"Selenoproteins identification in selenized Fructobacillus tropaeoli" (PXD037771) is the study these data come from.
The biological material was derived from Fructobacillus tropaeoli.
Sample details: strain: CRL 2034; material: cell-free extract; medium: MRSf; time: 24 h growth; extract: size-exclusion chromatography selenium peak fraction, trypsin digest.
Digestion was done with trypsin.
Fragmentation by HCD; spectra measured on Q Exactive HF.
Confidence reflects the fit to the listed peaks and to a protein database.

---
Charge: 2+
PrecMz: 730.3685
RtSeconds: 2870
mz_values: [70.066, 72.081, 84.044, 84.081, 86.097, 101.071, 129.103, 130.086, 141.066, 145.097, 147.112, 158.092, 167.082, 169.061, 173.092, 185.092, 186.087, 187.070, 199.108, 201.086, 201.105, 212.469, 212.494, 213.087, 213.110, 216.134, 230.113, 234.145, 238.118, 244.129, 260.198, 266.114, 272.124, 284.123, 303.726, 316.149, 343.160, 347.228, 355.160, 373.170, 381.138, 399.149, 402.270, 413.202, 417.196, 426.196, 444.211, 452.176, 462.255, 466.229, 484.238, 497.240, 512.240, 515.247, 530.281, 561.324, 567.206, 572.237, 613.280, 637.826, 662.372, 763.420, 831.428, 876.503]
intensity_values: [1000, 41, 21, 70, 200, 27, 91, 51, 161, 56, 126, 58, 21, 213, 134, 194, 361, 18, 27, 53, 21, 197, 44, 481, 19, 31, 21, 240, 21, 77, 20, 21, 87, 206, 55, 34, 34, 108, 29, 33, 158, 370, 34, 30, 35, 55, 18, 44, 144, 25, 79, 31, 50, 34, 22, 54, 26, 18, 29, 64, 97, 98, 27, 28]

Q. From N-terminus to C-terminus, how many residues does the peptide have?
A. Its length is 14 residues.

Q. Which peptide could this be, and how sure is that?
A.
1. ANPDADLTTVDISK (99%)

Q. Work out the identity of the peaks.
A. 70.066 -> imm. P; 72.081 -> imm. V; 84.081 -> imm. K-NH3; 86.097 -> imm. L/I; 129.103 -> y1-H2O; 130.086 -> y1-NH3; 147.112 -> y1; 158.092 -> a2; 169.061 -> b2-NH3; 185.092 -> internal PD-CO; 186.087 -> b2; 187.070 -> internal DA; 213.087 -> internal PD; 216.134 -> y2-H2O; 234.145 -> y2; 266.114 -> b3-NH3; 284.123 -> internal PDA; 316.149 -> internal TVD; 347.228 -> y3; 381.138 -> b4-NH3; 399.149 -> internal PDAD; 417.196 -> internal TTVD; 452.176 -> b5-NH3; 462.255 -> y4; 561.324 -> y5; 567.206 -> b6-NH3; 613.280 -> internal PDADLT; 637.826 -> y12^2+; 662.372 -> y6; 763.420 -> y7; 876.503 -> y8

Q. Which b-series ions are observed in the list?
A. b2.

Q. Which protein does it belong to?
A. Amino acid ABC transporter substrate-binding protein (FTRO_0041350, A0A3F3H1B6), residues 200 to 213.

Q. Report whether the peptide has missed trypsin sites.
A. No missed sites.